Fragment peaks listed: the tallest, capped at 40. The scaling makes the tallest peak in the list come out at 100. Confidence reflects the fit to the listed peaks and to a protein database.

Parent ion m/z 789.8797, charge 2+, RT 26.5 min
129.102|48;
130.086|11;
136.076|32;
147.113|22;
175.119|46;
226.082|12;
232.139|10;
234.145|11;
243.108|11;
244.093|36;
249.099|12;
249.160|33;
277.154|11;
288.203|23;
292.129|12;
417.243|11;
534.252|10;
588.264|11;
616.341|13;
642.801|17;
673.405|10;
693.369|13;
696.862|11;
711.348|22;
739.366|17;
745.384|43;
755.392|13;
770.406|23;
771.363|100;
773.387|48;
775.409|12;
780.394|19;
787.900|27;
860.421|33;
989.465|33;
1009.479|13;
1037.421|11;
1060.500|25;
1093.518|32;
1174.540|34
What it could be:
1) LYQNAESNNQELR | 99%
PTMs: none
Formula: C65H103N21O25
Precursor error: +0.9 ppm
Matched intensity: 37%
Bonds covered: 9 of 12
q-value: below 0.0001
From protein: Angiogenic factor with G patch and FHA domains 1 (AGGF1, Q8N302)
Protein's organism: Homo sapiens
Peak assignments: 773.387: y6; 175.119: y1; 1174.540: y10; 860.421: y7; 989.465: y8; 249.160: a2; 136.076: immonium Y; 1060.500: y9; 288.203: y2; 642.801: y11-H2O++; 417.243: y3; 277.154: b2

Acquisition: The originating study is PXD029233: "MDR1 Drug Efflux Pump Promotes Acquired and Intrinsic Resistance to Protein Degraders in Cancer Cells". Sample source (organism): Homo sapiens. Recorded for this sample: strain: SUM159; material: cancer cells; resistance: MZ1-resistant; extract: total proteome. The digest was prepared with trypsin. Precursors were fragmented using HCD.